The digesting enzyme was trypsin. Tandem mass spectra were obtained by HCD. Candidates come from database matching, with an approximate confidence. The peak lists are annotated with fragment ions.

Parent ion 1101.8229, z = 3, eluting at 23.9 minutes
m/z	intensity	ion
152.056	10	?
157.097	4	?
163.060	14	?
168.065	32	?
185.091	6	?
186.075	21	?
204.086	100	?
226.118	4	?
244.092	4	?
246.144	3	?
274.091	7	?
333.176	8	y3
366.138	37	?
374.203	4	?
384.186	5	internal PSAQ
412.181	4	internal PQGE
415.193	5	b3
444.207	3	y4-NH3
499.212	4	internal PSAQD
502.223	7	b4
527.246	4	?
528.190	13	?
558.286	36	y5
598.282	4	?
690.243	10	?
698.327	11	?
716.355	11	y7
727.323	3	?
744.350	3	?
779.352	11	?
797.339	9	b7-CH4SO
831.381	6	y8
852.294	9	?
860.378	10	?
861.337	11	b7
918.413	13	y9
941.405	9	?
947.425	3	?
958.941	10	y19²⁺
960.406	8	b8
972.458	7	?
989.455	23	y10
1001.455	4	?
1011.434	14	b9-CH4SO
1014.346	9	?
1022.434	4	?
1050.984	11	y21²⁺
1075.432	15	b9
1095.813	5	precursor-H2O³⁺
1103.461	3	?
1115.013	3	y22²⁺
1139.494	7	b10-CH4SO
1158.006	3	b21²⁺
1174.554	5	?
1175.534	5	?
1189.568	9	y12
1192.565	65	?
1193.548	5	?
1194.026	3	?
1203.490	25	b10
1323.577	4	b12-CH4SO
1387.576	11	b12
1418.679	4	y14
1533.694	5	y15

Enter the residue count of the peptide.
Its length is 31 residues.

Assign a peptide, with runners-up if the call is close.
REESPM(ox)DVDQPSPSAQDTQSIASDGTPQGEK
Confidence in the match: 0.99
Also possible: none

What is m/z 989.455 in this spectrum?
The ion observed at m/z 989.455 is y10. It represents the last 10 residues (ASDGTPQGEK), charge 1+.

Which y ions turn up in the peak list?
y3, y5, y7, y8, y9, y10, y12, y14, y15, y19, y21 and y22.